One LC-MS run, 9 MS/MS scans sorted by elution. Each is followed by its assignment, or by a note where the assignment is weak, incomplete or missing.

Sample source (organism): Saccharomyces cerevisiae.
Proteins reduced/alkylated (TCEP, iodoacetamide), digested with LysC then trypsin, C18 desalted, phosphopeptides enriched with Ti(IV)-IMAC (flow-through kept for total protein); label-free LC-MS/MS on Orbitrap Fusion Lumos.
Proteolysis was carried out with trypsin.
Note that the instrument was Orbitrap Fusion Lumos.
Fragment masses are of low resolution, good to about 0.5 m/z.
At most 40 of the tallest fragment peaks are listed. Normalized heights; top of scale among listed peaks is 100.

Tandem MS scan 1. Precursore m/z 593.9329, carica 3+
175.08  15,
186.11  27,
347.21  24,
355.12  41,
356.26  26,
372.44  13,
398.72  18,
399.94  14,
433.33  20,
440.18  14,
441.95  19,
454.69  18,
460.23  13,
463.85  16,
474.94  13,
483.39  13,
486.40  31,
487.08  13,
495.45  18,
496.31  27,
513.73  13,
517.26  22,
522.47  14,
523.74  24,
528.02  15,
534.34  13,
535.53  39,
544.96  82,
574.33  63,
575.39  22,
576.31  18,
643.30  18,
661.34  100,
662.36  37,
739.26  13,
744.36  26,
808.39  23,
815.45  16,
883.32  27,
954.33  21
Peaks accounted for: 175.08 -> y(1)+, 347.21 -> y(3)+, 440.18 -> y(9)++, 460.23 -> y(4)+, 486.40 -> b(10)++, 517.26 -> y(5)+, 574.33 -> y(6)+, 575.39 -> y(6)+ iso1, 643.30 -> y(7)-H2O+, 661.34 -> y(7)+, 662.36 -> y(7)+ iso1, 739.26 -> b(7)-H2O+, 808.39 -> y(8)+, 883.32 -> b(9)-H2O+, 954.33 -> b(10)-H2O+
Candidate: RSSSTGT[+79.9663]GSAM[+15.9949]SGGLATR - 0.20; alternatively RSS[+79.9663]STGTGSAM[+15.9949]SGGLATR - 0.20; alternatively RSSS[+79.9663]TGTGSAM[+15.9949]SGGLATR - 0.20; alternatively RS[+79.9663]SSTGTGSAM[+15.9949]SGGLATR - 0.15
Too few site-determining ions to place the modification firmly.

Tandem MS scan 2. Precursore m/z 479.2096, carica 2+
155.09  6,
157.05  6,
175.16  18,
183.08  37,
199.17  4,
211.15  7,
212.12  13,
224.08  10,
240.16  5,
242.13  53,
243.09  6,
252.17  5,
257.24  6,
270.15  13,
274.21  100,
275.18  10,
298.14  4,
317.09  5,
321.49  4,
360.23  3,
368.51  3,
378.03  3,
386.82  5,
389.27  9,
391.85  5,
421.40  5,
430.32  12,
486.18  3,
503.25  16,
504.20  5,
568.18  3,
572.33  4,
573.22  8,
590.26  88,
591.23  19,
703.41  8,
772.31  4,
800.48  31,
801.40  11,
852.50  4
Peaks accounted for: 157.05 -> b(2)-H3PO4+, 175.16 -> y(1)+, 252.17 -> y(4)++, 257.24 -> y(2)-NH3+, 270.15 -> b(3)-H3PO4+, 274.21 -> y(2)+, 386.82 -> y(7)-H3PO4++, 389.27 -> y(3)+, 430.32 -> parent-H3PO4++, 486.18 -> y(4)-NH3+, 503.25 -> y(4)+, 504.20 -> y(4)+ iso1, 572.33 -> y(5)-H2O+, 573.22 -> y(5)-NH3+, 590.26 -> y(5)+, 591.23 -> y(5)+ iso1, 703.41 -> y(6)+, 772.31 -> y(7)-H3PO4+, 852.50 -> y(7)-H2O+
Candidate: SS[+79.9663]LSNDVR - 0.70; alternatively S[+79.9663]SLSNDVR - 0.25
Too few site-determining ions to place the modification firmly.

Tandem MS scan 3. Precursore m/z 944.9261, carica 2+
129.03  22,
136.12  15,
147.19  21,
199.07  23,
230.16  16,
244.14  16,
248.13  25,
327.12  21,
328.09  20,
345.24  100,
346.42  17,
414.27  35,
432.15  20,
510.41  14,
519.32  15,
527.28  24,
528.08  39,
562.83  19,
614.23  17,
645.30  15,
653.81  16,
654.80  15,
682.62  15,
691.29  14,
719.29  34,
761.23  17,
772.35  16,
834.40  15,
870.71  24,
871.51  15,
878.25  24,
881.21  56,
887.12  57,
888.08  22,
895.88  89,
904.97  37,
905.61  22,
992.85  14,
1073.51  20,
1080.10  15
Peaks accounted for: 129.03 -> a(1)+ or y(1)-H2O+, 147.19 -> y(1)+, 230.16 -> y(2)-H2O+, 244.14 -> b(2)+, 248.13 -> y(2)+, 327.12 -> y(3)-H2O+, 345.24 -> y(3)+, 414.27 -> b(4)-H3PO4+, 432.15 -> y(4)+, 519.32 -> y(5)+, 527.28 -> b(5)-H3PO4+, 528.08 -> b(9)++, 719.29 -> y(7)+, 772.35 -> b(15)-H3PO4++, 834.40 -> y(8)+, 895.88 -> parent-H3PO4++
Candidate: RSS[+79.9663]TINNDSDSLSSPTK - 0.30; alternatively RSST[+79.9663]INNDSDSLSSPTK - 0.25; alternatively RSSTINNDS[+79.9663]DSLSSPTK - 0.25; alternatively RS[+79.9663]STINNDSDSLSSPTK - 0.10
Too few site-determining ions to place the modification firmly.

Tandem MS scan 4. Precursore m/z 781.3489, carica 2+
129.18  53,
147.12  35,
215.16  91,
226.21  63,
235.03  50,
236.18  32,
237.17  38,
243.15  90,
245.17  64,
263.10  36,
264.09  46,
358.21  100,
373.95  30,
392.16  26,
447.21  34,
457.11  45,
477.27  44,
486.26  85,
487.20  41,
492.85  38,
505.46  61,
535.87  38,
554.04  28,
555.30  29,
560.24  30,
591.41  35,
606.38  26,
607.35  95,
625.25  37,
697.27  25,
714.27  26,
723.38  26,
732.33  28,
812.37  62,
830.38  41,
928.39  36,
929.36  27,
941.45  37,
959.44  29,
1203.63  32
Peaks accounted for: 147.12 -> y(1)+, 215.16 -> a(2)+, 243.15 -> b(2)+, 358.21 -> b(3)+, 477.27 -> a(4)+, 486.26 -> y(4)+, 554.04 -> y(10)-H3PO4++, 555.30 -> y(5)-H3PO4+, 606.38 -> a(5)+, 723.38 -> y(6)-NH3+, 732.33 -> parent-H3PO4++, 830.38 -> y(8)-H3PO4+, 928.39 -> y(8)+, 929.36 -> y(8)+ iso1, 959.44 -> y(9)-H3PO4+
Candidate: LEDFETSSS[+79.9663]PNKK - 0.90; alternatively LEDFETSS[+79.9663]SPNKK - 0.05
Too few site-determining ions to place the modification firmly.

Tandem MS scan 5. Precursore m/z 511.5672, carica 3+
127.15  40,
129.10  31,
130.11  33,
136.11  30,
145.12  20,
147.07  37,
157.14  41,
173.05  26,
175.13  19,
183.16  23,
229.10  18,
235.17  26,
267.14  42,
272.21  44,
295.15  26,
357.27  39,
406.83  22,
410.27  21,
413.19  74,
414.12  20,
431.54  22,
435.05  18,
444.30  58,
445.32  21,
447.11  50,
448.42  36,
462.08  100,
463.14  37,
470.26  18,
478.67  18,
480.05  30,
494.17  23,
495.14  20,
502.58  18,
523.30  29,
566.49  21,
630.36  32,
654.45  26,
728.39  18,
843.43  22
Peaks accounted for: 129.10 -> y(1)-H2O+, 145.12 -> a(2)+, 147.07 -> y(1)+, 173.05 -> b(2)+, 357.27 -> y(3)+, 444.30 -> y(4)+, 445.32 -> y(4)+ iso1, 470.26 -> b(5)-H2O+, 480.05 -> y(8)++, 523.30 -> y(9)++, 654.45 -> y(6)+
Candidate: GDNNSSHS[+79.9663]PISPLK - 0.90; alternatively GDNNSS[+79.9663]HSPISPLK - 0.05
Too few site-determining ions to place the modification firmly.

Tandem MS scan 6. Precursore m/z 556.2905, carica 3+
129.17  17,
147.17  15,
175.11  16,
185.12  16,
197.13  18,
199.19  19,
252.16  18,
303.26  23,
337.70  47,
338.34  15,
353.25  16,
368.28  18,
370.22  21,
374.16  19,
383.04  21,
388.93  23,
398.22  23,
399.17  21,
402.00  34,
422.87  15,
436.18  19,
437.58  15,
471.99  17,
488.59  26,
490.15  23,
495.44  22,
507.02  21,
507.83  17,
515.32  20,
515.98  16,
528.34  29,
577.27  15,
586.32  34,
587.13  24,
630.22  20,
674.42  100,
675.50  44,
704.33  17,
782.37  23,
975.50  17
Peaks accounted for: 147.17 -> y(1)+, 337.70 -> y(6)++, 383.04 -> b(3)+, 398.22 -> b(4)-H3PO4+, 437.58 -> y(8)++, 490.15 -> y(4)+, 577.27 -> y(5)+, 586.32 -> y(11)++, 674.42 -> y(6)+, 675.50 -> y(6)+ iso1, 782.37 -> b(8)-H3PO4+, 975.50 -> y(9)+
Candidate: SNT[+79.9663]IPVTSIPSTNKK - 0.65; alternatively S[+79.9663]NTIPVTSIPSTNKK - 0.35
Too few site-determining ions to place the modification firmly.

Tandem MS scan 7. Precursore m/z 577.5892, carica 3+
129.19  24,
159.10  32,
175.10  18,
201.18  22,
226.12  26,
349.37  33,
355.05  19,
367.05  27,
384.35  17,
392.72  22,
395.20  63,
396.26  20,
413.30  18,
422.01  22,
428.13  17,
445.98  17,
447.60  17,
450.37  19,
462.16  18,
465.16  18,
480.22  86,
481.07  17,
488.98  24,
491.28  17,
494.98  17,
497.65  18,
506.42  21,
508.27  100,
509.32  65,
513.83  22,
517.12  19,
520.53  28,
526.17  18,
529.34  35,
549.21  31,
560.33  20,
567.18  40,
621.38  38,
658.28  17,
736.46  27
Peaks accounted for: 175.10 -> y(1)+, 367.05 -> b(3)+, 395.20 -> y(3)+, 396.26 -> y(3)+ iso1, 462.16 -> b(4)-H2O+, 480.22 -> b(4)+, 481.07 -> b(4)+ iso1, 491.28 -> y(4)-NH3+, 508.27 -> y(4)+, 549.21 -> b(5)-H2O+, 567.18 -> b(5)+, 621.38 -> y(5)+, 736.46 -> y(6)+
Candidate: HDNLSSSS[+79.9663]SDIIYGR - 0.30; alternatively HDNLSSS[+79.9663]SSDIIYGR - 0.30; alternatively HDNLSSSSS[+79.9663]DIIYGR - 0.25; alternatively HDNLSS[+79.9663]SSSDIIYGR - 0.10
Too few site-determining ions to place the modification firmly.

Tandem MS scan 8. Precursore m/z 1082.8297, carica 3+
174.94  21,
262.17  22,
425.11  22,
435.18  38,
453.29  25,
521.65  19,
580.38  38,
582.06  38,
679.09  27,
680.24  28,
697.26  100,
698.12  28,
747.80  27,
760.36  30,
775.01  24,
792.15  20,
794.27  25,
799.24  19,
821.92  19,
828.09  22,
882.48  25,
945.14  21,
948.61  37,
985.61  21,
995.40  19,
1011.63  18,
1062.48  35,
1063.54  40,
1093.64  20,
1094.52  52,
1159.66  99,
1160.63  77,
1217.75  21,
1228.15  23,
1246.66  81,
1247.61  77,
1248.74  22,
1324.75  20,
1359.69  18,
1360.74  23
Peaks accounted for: 174.94 -> y(1)+, 262.17 -> y(2)+, 425.11 -> a(4)+, 435.18 -> b(4)-H2O+, 453.29 -> b(4)+, 580.38 -> y(11)++, 582.06 -> b(5)+, 679.09 -> b(12)++ or b(6)-H2O+, 680.24 -> y(13)++ or b(6)-NH3+, 697.26 -> b(6)+, 698.12 -> b(6)+ iso1, 760.36 -> y(7)+, 794.27 -> b(7)+, 948.61 -> y(9)+, 995.40 -> b(19)-H3PO4++, 1062.48 -> y(10)+, 1094.52 -> y(21)++, 1159.66 -> y(11)+, 1160.63 -> y(11)+ iso1, 1246.66 -> y(12)+, 1247.61 -> y(12)+ iso1, 1359.69 -> y(13)+
Candidate: EDAHEDPVS[+79.9663]PKAGSEEEISPNSTSNVVVSR - 0.50; alternatively EDAHEDPVSPKAGS[+79.9663]EEEISPNSTSNVVVSR - 0.25; alternatively EDAHEDPVSPKAGSEEEIS[+79.9663]PNSTSNVVVSR - 0.10
Too few site-determining ions to place the modification firmly.

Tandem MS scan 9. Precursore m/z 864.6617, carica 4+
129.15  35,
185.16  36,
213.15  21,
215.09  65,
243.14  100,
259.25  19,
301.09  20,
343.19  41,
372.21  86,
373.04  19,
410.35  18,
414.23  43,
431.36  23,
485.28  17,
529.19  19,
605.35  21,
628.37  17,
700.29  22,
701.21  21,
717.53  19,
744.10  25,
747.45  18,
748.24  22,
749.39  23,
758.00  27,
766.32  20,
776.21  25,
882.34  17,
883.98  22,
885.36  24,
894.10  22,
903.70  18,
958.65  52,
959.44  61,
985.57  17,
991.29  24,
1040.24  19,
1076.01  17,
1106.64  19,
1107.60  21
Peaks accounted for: 129.15 -> y(1)-H2O+, 215.09 -> a(2)+, 243.14 -> b(2)+, 343.19 -> y(3)+, 372.21 -> b(3)+, 373.04 -> b(3)+ iso1, 414.23 -> y(4)+, 485.28 -> b(4)+, 529.19 -> y(5)+, 628.37 -> y(6)+, 766.32 -> b(7)+, 885.36 -> y(16)++, 958.65 -> y(26)+++ or y(27)-H3PO4+++, 959.44 -> y(9)+, 1040.24 -> b(18)++, 1106.64 -> y(10)+
Candidate: IEELPPSDTDDHSYSS[+79.9663]KPGDVFLAFVDAPVK - 0.30; alternatively IEELPPSDTDDHS[+79.9663]YSSKPGDVFLAFVDAPVK - 0.15; alternatively IEELPPSDTDDHSYS[+79.9663]SKPGDVFLAFVDAPVK - 0.15; alternatively IEELPPSDTDDHSY[+79.9663]SSKPGDVFLAFVDAPVK - 0.15
Too few site-determining ions to place the modification firmly.